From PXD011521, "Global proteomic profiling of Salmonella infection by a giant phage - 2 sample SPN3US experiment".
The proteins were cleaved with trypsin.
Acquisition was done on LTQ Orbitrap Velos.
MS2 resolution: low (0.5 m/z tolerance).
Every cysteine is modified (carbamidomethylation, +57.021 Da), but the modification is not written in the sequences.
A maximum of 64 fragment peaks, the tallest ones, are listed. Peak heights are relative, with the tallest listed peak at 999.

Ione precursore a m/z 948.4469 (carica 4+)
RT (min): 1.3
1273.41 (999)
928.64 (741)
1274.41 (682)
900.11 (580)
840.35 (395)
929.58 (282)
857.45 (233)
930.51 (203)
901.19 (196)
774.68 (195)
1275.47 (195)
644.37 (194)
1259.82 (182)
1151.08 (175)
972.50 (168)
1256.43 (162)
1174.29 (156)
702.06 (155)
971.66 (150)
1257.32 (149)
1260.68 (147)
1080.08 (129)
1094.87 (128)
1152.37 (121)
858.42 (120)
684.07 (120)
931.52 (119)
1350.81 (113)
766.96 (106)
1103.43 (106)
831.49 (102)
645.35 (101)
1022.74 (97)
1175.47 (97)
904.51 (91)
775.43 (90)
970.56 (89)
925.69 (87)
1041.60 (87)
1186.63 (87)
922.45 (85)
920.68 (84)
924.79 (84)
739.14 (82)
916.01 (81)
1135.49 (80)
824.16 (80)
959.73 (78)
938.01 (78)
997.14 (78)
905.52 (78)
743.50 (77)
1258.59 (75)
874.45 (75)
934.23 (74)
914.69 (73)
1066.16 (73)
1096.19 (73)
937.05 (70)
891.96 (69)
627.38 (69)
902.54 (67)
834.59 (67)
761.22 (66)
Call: DNPQFEENEAVPVYDTSGPYGDPEVAINVQQGLAK, very likely
Elemental formula: C166H248N42O60 | Mass error: -1.6 ppm | Matched intensity: 56% | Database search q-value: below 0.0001
Annotation:
644.37	y6
743.50	y7
857.45	y8
970.56	y9
1041.60	y10
684.07	y13^2+
900.11	y17^2+
928.64	y18^2+
1022.74	y20^2+
1080.08	y21^2+
1259.82	y24^2+
1103.43	b9
1174.29	b10
1273.41	b11
997.14	b18^2+
627.38	y6-NH3
840.35	y8-NH3
1256.43	b11-NH3
645.35	y6 isotope
858.42	y8 isotope
1175.47	b10 isotope
1257.32	b11-NH3 isotope
1274.41	b11 isotope